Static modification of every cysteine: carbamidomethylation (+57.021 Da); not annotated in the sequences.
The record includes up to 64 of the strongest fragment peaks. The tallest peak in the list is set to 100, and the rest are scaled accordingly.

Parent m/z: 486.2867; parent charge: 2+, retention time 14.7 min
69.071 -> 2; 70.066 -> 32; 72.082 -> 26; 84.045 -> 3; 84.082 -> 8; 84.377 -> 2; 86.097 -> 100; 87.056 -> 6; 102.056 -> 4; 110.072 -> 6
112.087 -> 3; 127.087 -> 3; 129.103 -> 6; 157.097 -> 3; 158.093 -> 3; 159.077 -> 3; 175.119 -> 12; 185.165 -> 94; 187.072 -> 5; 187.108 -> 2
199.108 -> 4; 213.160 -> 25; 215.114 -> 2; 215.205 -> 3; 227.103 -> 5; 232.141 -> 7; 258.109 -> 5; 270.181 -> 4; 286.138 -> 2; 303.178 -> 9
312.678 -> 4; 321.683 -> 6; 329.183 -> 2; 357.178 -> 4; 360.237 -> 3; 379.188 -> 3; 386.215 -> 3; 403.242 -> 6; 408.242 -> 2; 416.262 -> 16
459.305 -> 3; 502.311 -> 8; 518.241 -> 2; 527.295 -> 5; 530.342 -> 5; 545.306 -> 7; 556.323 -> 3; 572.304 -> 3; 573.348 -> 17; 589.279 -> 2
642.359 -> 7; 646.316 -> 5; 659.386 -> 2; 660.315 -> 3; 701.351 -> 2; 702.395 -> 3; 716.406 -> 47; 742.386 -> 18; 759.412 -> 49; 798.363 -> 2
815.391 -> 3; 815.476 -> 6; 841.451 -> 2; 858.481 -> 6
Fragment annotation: Imm-L/I at 86.097, a2 at 185.165, y7 at 759.412, Imm-V at 72.082, b2 at 213.160, y7-NH3 at 742.386, y5 at 573.348, y1 at 175.119, y4 at 502.311, y2 at 232.141, y8 at 858.481, internal VG-CO at 129.103, y3 at 403.242, internal GE at 187.072, internal GEA at 258.109, internal VGEA at 357.178, b3 at 270.181, Imm-E at 102.056, y3-NH3 at 386.215, y6 at 702.395, y5-NH3 at 556.323, y1-NH3 at 158.093, Imm-R-NH3 at 112.087, internal GE-CO at 159.077, Imm-E-H2O at 84.045, internal VG at 157.097, y2-NH3 at 215.114, internal VGE at 286.138, y8-NH3 at 841.451
Match: IVGEAVK(+43.01)GR (strong)
Modifications: carbamylation on K7
Mass error: +2.9 ppm
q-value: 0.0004
Protein's organism: Candidatus Nitrospira
Residues whose order the peaks leave open: none

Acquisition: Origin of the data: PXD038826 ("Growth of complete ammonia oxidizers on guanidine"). The sample material stems from Candidatus Nitrospira inopinata. Cleaved with trypsin. The peptide ions were fragmented by HCD; the mass spectrometer was Q Exactive HF.